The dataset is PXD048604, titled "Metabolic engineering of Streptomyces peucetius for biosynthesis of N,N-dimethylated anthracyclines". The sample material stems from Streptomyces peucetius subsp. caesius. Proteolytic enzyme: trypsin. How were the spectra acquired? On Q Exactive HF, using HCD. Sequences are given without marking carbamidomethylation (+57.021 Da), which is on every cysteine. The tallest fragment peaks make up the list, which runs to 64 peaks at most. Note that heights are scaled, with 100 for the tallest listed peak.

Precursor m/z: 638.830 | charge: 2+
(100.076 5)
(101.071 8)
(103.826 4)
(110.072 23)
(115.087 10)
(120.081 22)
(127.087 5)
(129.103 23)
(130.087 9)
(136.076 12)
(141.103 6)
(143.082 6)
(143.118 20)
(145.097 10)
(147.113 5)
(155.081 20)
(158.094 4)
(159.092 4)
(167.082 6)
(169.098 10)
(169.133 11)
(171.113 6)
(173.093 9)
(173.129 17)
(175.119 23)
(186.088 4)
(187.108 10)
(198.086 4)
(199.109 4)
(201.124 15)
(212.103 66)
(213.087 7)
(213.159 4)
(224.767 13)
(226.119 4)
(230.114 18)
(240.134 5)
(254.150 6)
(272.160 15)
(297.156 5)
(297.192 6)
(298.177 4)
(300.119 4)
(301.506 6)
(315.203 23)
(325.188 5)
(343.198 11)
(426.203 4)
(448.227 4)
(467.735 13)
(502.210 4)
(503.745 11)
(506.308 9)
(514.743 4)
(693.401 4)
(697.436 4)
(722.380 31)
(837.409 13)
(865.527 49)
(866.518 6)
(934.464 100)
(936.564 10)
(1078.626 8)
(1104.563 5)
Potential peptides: {"ATGLPDSEFLAR": "confident"}
Modified residues: none | Elemental formula: C56H89N15O19 | Calculated monoisotopic mass: 1275.6459 Da | Bonds covered: 7 of 11 | Species: Streptomyces peucetius | Order taken from the database: A1-T2, S7-E8, F9-A11
Marked peaks: immonium F at 120.08, int. GL-CO at 143.12, a2 at 145.10, b2-H2O at 155.08, y1-NH3 at 158.09, int. GL at 171.11, b2 at 173.09, y1 at 175.12, b3-H2O at 212.10, int. PD at 213.09, b3 at 230.11, int. TGL-H2O at 254.15, int. TGL at 272.16, int. PDS at 300.12, a4 at 315.20, b4-H2O at 325.19, b4 at 343.20, y8 2+ at 467.74, y4 at 506.31, y6 at 722.38, y7 at 837.41, y8 at 934.46, y10 at 1104.56